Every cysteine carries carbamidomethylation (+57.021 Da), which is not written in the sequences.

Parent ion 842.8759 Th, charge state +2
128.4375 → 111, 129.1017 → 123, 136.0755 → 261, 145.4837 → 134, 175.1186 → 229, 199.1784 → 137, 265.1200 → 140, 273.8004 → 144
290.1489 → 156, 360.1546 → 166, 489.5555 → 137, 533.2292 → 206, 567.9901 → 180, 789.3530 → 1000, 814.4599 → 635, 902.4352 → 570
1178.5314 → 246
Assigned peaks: 136.08 imm. Y; 175.12 y1; 265.12 int. TY; 290.15 y2; 360.15 b3-18; 533.23 y4; 789.35 y6; 902.44 y7; 1178.53 y9
Interpretation: (+42.01)-ATYEEFIQQNEDR
Assignment confidence: very strong, 99%
Chemical formula: C72H105N19O28 | Error: -0.2 ppm | Matched intensity: 65% | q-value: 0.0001 | Observed mass: 1683.737 Da | Stretches of unproven order: A1-E4, E5-F6, N10-E11

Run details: Species listed for the study: Spodoptera frugiperda and Trichoplusia ni. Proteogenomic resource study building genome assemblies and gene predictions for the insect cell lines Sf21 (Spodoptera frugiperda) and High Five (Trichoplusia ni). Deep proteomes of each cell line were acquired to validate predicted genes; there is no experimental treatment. The peptides result from digestion with trypsin. Where isotope peaks gave a fragment's charge, it was converted to its singly charged m/z.